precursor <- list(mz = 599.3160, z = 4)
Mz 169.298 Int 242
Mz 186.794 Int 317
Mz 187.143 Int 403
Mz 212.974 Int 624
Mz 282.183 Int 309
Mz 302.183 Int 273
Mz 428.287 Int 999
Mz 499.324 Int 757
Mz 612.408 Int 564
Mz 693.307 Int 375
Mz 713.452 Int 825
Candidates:
1) SDLYDVFVNLADSEITIAPLAK: 60%
Measured neutral mass: 2393.235 Da
Labelled peaks:
Mz 169.298 Int 242 unknown
Mz 186.794 Int 317 unknown
Mz 187.143 Int 403 unknown
Mz 212.974 Int 624 unknown
Mz 282.183 Int 309 IAP internal
Mz 302.183 Int 273 unknown
Mz 428.287 Int 999 y4
Mz 499.324 Int 757 y5
Mz 612.408 Int 564 y6
Mz 693.307 Int 375 b6
Mz 713.452 Int 825 y7

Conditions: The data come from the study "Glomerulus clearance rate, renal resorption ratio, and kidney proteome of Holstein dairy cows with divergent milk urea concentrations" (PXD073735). This sample is of Bos taurus origin. Recorded for this sample: strain: German Holstein; material: kidney cortex and medulla; medium: total mixed ration, 15% crude protein. Protein digestion was performed with trypsin. Recorded on Q Exactive HF.